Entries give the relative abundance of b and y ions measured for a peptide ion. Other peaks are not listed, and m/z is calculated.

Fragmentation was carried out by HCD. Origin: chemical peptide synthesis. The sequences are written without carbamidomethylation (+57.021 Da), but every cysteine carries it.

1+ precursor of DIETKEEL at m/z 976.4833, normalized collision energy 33
132.10 71 y1
229.12 940 b2
261.14 12 y2
358.16 999 b3
390.19 59 y3
459.21 646 b4
518.28 705 y4
587.30 141 b5
619.33 540 y5
716.35 976 b6
748.37 141 y6
845.39 470 b7
861.46 35 y7

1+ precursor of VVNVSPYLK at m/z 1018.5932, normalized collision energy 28
147.11 10 y1
199.14 20 b2
260.20 60 y2
313.19 170 b3
412.26 90 b4
423.26 30 y3
499.29 110 b5
520.31 999 y4
596.34 30 b6
607.34 410 y5
706.41 90 y6
759.40 70 b7
820.46 150 y7
872.49 90 b8
919.52 30 y8

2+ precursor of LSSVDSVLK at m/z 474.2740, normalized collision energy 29
147.11 90 y1
201.12 380 b2
260.20 100 y2
359.27 10 y3
417.73 30 y8^2
446.30 100 y4
561.32 250 y5
660.39 220 y6
688.35 30 b7
747.42 899 y7
834.46 999 y8

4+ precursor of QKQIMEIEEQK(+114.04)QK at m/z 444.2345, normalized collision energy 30
147.11 529 y1
249.66 50 b4^2
257.16 599 b2
275.17 539 y2
315.18 50 b5^2
379.70 130 b6^2
385.22 529 b3
387.71 40 y5^2
426.21 60 y9^3
452.23 140 y6^2
498.30 440 b4
508.77 250 y7^2
517.31 999 y3
573.29 70 y8^2
638.81 50 y9^2
645.37 400 y4
758.39 400 b6
759.39 100 y11^2
774.41 789 y5
903.45 859 y6
1000.51 40 b8
1016.54 180 y7
1145.58 50 y8

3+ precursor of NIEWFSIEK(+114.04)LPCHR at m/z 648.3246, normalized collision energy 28
175.12 50 y1
228.13 310 b2
285.13 30 y4^2
312.18 30 y2
357.18 170 b3
462.75 20 y6^2
472.21 30 y3
527.27 40 y7^2
543.26 30 b4
569.26 649 y4
583.81 60 y8^2
627.32 270 y9^2
631.31 10 b9^2
682.35 170 y5
690.32 10 b5
700.86 420 y10^2
793.90 490 y11^2
858.42 999 y12^2
914.96 20 y13^2
924.48 100 y6
1053.53 140 y7
1166.61 40 y8
1253.64 80 y9
1400.71 20 y10

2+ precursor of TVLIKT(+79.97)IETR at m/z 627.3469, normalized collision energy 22
175.12 150 y1
201.12 260 b2
276.17 320 y2
314.21 370 b3
405.21 150 y3
427.29 200 b4
470.75 180 y7^2
527.29 999 y8^2
699.31 210 y5
827.40 350 y6
940.49 280 y7
978.53 230 b8
1053.57 180 y8

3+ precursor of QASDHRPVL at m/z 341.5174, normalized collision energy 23
132.10 457 y1
200.10 17 b2
231.17 51 y2
311.20 440 y5^2
328.22 186 y3
368.71 186 y6^2
396.69 17 b7^2
412.22 999 y7^2
446.23 119 b8^2
447.74 745 y8^2
484.32 322 y4
621.38 152 y5
736.41 34 y6
823.44 34 y7

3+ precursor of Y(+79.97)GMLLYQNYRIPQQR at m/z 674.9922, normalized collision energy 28
175.12 30 y1
301.06 300 b2
432.10 270 b3
480.77 10 y7^2
528.29 50 y4
537.79 60 y8^2
545.18 80 b4
601.82 230 y9^2
658.27 40 b5
683.35 869 y10^2
739.90 999 y11^2
796.44 649 y12^2
861.96 90 y13^2
890.47 110 y14^2

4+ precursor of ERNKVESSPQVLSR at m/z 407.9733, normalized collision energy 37
175.12 480 y1
188.12 30 y3^2
262.15 519 y2
286.15 40 b2
314.18 30 b5^2
375.24 999 y3
378.70 50 b6^2
400.19 100 b3
422.22 60 b7^2
465.74 180 b8^2
474.30 579 y4
514.26 60 b9^2
528.29 80 b4
578.29 20 b10^2
602.36 50 y5
627.36 60 b5
756.40 100 b6
843.43 40 b7
930.46 110 b8

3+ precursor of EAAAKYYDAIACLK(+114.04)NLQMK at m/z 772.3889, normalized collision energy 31
136.08 150 Y immonium
147.11 410 y1
201.09 180 b2
272.12 170 b3
278.15 400 y2
343.16 80 b4
406.21 250 y3
438.24 80 y6^2
471.26 70 b5
492.23 170 b9^2
494.78 200 y7^2
519.30 230 y4
548.77 70 b10^2
574.80 360 y8^2
610.32 320 y9^2
633.34 679 y5
634.32 260 b6
666.86 60 y10^2
797.38 100 b7
841.42 60 y13^2
841.91 70 b14^2
875.48 779 y6
912.41 210 b8
983.45 999 b9
987.00 110 y15^2
988.56 599 y7
1058.04 60 y17^2
1096.53 270 b10
1148.59 579 y8
1167.57 220 b11
1219.63 609 y9
1327.60 60 b12
1440.68 50 b13

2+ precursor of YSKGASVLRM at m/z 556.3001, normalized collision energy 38
150.06 30 y1
251.10 40 b2
306.16 130 y2
419.24 60 y3
431.25 240 y8^2
436.22 30 b4
474.77 90 y9^2
507.26 10 b5
518.31 50 y4
605.34 190 y5
676.38 160 y6
733.40 999 y7
861.50 140 y8
948.53 90 y9

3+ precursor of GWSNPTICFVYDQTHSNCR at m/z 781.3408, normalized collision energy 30
175.12 100 y1
225.10 20 y3^2
244.11 999 b2
331.14 140 b3
335.15 90 y2
337.15 90 y5^2
387.67 20 y6^2
449.19 180 y3
451.70 70 y7^2
509.21 80 y8^2
536.22 470 y4
542.24 20 b5
590.74 190 y9^2
640.28 180 y10^2
673.28 400 y5
713.81 230 y11^2
756.37 20 b7
774.33 290 y6
793.83 689 y12^2
850.37 350 y13^2
900.89 210 y14^2
902.39 390 y7
949.42 949 y15^2
1006.44 70 y16^2
1017.42 400 y8
1049.96 140 y17^2
1180.48 699 y9
1279.55 320 y10
1426.62 250 y11
1586.65 240 y12

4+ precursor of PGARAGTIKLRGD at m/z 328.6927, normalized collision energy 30
134.04 20 y1
155.08 20 b2
191.07 20 y2
191.61 10 b4^2
230.63 10 y4^2
255.64 50 b6^2
294.68 60 y5^2
306.17 130 b7^2
347.17 200 y3
351.22 20 y6^2
382.22 10 b4
386.56 20 y11^3
405.57 240 y12^3
430.25 40 y8^2
460.25 999 y4
465.77 10 y9^2
510.28 50 b6
588.35 430 y5
611.33 170 b7
701.43 30 y6